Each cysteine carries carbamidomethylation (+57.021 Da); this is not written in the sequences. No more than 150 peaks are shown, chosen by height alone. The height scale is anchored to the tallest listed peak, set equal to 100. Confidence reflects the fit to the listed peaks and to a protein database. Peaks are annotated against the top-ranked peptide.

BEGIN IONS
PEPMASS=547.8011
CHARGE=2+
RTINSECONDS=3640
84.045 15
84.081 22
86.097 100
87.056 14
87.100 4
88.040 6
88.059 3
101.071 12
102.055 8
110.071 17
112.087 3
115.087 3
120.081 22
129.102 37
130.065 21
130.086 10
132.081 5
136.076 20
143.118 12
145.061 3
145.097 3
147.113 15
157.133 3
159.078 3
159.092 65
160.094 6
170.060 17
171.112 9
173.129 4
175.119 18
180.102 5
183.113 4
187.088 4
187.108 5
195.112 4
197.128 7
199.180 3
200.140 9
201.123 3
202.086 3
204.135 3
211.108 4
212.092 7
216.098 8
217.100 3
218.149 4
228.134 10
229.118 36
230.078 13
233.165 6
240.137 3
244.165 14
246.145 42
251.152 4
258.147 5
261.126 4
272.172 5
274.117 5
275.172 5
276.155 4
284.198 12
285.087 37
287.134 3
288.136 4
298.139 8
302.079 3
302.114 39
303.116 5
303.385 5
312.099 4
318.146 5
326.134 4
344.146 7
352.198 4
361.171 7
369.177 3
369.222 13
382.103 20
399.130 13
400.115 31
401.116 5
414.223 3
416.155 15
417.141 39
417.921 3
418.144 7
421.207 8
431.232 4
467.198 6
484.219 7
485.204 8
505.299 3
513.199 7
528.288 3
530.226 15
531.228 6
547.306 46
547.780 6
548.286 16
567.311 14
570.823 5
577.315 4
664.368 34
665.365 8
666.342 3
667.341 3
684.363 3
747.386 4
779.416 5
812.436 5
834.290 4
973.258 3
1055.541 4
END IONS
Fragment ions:
147.113	y(1) +K
244.165	y(2) +P
567.311	y(5) +PPE
664.368	y(6) +P
171.112	b(2) +LG
284.198	b(3) +L
431.232	b(4) +M[Oxidation]
528.288	b(5) +P
129.102	y(1)-H2O
130.086	y(1)-NH3
143.118	a(2)
318.146	int GLM[Oxidation]
421.207	int PPPE
84.045	E-H2O immonium
84.081	K-NH3 immonium
86.097	L/I immonium
102.055	E immonium
87.100	L/I immonium 13C
665.365	y(6) 13C
Top candidate: LGLM[Oxidation]PPPEPK
Match probability: 0.99
Molecular formula: C50H83N11O14S | Calculated mass: 1093.5842 Da | Precursor mass error: +3.2 ppm | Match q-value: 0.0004 | Protein: U4/U6 small nuclear ribonucleoprotein Prp3 (PRPF3, O43395) | Location: 466-475 | Protein's organism: Homo sapiens | Neutral mass: 1093.588 Da

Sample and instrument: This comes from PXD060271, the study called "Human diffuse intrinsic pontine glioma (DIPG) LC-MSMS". Organism: Homo sapiens. Recorded for this sample: material: cells; extract: anti-Flag immunoprecipitation. Enzyme used for proteolysis: trypsin. The instrument in this experiment was Q Exactive HF; ions were fragmented by HCD.